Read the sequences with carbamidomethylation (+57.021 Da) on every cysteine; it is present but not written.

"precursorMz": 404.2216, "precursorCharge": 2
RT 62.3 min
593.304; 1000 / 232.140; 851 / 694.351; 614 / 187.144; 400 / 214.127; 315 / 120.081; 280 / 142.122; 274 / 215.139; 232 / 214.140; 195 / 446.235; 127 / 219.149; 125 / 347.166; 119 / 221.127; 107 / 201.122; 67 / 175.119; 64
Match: ITFVN(+0.98)GR (confidence 99%)
Calculated mass: 806.4287 Da
Mass error: -0.0 ppm
Share of listed intensity explained: 84%
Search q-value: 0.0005
Source protein: Vitellogenin (AWC38_SpisGene2954, A0A2B4SSW5)
Position in protein: 905-911
Taxon: Stylophora pistillata
Observed mass: 806.429 Da
Order taken from the database: none
Matched peaks: 175.119 y1, 232.140 y2, 347.166 y3, 446.235 y4, 593.304 y5, 694.351 y6, 215.139 b2, 214.127 y2-H2O, 187.144 a2, 120.081 F immonium

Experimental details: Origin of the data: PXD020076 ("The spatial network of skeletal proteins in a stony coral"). Sample organism: Stylophora pistillata. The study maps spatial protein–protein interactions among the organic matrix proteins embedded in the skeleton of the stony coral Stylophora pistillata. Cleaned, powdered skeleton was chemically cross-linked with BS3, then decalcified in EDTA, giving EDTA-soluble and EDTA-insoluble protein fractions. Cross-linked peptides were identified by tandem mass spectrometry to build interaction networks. Conditions of this sample: material: skeleton (cleaned skeletal powder); treatment: BS3 cross-linking; extract: EDTA-soluble skeletal organic matrix. Enzymatic digestion was performed using trypsin. The instrument used was Q Exactive HF.